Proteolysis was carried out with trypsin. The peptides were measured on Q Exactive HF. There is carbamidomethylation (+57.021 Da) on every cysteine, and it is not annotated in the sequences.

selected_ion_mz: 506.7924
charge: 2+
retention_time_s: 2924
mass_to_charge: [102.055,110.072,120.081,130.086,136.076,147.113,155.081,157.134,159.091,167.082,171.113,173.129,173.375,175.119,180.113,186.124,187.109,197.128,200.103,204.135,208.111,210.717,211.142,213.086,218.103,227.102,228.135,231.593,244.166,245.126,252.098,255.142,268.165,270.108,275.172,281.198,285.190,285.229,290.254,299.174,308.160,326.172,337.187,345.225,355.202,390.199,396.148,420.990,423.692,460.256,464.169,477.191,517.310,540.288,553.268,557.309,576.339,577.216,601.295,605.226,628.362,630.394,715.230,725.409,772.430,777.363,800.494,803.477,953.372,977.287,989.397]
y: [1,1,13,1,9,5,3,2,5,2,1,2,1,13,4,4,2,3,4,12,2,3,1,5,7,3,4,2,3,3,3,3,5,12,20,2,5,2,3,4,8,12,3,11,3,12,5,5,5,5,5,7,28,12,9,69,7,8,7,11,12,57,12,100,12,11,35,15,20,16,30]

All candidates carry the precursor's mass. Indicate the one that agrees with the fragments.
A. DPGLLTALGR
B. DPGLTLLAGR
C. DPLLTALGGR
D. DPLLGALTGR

A, namely DPGLLTALGR.

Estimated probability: 99%
Ions assigned: 630.39 y6 | 800.49 y8 | 517.31 y5 | 175.12 y1 | 270.11 b3 | 345.23 y3 | 213.09 b2 | 268.17 PGL internal | 252.10 b3-H2O